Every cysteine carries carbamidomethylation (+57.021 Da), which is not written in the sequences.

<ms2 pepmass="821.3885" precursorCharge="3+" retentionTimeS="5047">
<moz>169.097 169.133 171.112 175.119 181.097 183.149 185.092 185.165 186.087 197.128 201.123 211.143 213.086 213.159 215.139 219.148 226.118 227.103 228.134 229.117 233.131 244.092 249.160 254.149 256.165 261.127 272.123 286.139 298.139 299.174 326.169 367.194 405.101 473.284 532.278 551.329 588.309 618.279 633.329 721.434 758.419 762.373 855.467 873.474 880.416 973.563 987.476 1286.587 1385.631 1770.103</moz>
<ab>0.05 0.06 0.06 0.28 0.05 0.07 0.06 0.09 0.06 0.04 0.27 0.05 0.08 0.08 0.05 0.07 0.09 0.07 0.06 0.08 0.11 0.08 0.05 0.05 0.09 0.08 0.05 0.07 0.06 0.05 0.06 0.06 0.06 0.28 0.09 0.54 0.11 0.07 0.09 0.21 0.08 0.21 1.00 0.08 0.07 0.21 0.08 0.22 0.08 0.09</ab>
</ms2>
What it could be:
  AAIGDPDSIFNEETM(+15.99)PGLDANLR	0.90
Modified residues: oxidation on M15
Elemental formula: C104H164N28O39S
Monoisotopic mass: 2461.1431 Da
Error: +0.2 ppm
Share of listed intensity explained: 34%
Bond coverage: 7 of 22
Peaks accounted for:
y1	175.12
b3	256.17
internal IGD	286.14
internal ANL	299.17
y4	473.28
y5	588.31
y7	758.42
y8	855.47
b10	987.48

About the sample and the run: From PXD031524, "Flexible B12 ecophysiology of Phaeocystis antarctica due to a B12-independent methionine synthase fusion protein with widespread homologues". Species: Phaeocystis antarctica. Proteins were digested with trypsin. Instrument | Q Exactive.